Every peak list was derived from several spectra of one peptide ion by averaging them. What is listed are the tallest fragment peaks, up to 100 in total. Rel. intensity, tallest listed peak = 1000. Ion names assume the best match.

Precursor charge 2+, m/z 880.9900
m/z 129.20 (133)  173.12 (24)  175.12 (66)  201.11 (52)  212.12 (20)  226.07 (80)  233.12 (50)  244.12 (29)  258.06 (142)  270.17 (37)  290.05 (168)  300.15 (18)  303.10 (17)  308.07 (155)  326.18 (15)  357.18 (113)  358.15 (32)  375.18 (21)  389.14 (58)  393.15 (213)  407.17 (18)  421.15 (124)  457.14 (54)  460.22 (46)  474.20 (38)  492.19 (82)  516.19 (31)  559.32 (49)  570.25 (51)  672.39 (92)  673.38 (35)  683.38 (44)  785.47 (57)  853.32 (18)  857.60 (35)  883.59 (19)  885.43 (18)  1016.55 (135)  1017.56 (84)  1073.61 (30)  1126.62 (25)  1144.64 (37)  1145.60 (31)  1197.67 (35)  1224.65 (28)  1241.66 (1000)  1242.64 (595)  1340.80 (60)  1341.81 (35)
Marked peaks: {"y1 +R": 175.12, "y3 +TI": 389.14, "y4 +A": 460.22, "y5 +V": 559.32, "y6 +I": 672.39, "y7 +I": 785.47, "y9 +C[Carbamidomethyl]A": 1016.55, "y10 +Q": 1144.64, "y11 +P": 1241.66, "y12 +V": 1340.80, "b3 +YSG": 308.07, "b4 +L": 421.15, "y2-H2O": 270.17, "y10-H2O": 1126.62, "y11-NH3": 1224.65, "b2-H2O": 233.12, "b3-H2O": 290.05, "a4": 393.15, "a5": 492.19, "y6 iso1": 673.38, "y9 iso1": 1017.56, "y10 iso1": 1145.60, "y11 iso1": 1242.64, "y12 iso1": 1341.81}
Interpretation: YSGLVPQC[Carbamidomethyl]AIIVATIR (prob. 0.99)
Modifications: carbamidomethylation on C8
Molecular formula: C79H133N21O22S
Intensity explained: 75%
Order not shown by the fragments: Y1-G3, C8-A9, T14-I15

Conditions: The sample was prepared from Zea mays. The data were collected using HCD fragmentation. Fragment m/z values are accurate only to about 0.5.